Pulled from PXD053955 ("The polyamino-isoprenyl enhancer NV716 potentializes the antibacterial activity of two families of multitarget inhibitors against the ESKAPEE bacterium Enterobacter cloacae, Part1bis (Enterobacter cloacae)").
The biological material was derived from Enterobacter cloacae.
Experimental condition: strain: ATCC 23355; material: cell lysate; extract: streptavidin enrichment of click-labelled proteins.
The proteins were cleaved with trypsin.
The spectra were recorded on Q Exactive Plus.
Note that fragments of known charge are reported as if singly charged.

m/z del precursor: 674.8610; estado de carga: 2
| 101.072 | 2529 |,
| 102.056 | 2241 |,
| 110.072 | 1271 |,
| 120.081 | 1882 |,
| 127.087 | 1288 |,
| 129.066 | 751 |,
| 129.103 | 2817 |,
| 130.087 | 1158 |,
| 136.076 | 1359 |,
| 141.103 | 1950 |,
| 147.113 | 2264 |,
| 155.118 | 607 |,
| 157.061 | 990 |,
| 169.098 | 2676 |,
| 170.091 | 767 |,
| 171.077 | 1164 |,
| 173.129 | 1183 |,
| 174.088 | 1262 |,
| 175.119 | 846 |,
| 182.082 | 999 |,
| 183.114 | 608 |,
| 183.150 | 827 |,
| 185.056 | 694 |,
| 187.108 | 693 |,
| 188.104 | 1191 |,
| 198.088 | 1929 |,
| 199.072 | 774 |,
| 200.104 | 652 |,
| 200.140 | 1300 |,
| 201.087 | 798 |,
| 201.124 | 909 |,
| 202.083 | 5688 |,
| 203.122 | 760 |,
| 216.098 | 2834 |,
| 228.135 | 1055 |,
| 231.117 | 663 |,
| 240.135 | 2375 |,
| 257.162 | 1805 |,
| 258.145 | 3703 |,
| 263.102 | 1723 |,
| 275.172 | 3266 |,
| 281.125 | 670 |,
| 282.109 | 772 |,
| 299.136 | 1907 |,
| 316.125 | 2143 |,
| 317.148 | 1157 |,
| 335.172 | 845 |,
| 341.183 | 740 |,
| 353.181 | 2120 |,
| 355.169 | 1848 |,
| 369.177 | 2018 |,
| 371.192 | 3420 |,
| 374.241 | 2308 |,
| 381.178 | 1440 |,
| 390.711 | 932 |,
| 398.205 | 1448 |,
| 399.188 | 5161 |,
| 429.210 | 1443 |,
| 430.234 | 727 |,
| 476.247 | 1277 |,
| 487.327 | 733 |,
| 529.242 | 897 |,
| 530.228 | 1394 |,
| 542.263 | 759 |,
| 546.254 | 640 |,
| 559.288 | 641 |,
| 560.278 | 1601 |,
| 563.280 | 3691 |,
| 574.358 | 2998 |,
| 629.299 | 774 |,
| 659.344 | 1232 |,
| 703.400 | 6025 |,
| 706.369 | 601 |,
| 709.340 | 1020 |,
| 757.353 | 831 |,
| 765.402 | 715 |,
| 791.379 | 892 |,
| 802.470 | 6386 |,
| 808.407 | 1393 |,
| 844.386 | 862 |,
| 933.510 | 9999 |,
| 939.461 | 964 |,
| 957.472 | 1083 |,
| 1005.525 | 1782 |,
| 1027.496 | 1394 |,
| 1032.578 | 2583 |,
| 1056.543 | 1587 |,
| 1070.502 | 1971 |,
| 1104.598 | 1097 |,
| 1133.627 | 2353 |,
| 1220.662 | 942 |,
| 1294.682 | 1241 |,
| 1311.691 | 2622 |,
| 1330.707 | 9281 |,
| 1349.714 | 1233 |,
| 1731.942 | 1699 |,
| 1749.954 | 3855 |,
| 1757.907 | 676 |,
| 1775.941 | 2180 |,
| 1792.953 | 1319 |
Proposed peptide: QSTVMVESLVQK
Confidence in the match: 0.99
PTMs: none
Chemical formula: C57H101N15O20S
Calculated mass: 1347.7068 Da
Precursor mass error: +0.5 ppm
Matched intensity: 43%
Organism: Enterobacter cloacae
Order not fixed by the main ion series: none
Peak annotations:
933.510: y8+
802.470: y7+
703.400: y6+
399.188: b4-NH3+
258.145: y2-NH3+
275.172: y2+
574.358: y5+
216.098: b2+
129.103: y1-H2O+
1032.578: y9+
101.072: a1+
1133.627: y10+
374.241: y3+
147.113: y1+
102.056: imm(E)
198.088: b2-H2O+
299.136: b3-H2O+
257.162: y2-H2O+
1056.543: b10-H2O+
398.205: b4-H2O+
530.228: b5-NH3+
188.104: a2+
130.087: y1-NH3+
317.148: b3+
957.472: b9-H2O+
1220.662: y11+
529.242: b5-H2O+
844.386: b8-H2O+
757.353: b7-H2O+
629.299: b6-NH3+
199.072: b2-NH3+
487.327: y4+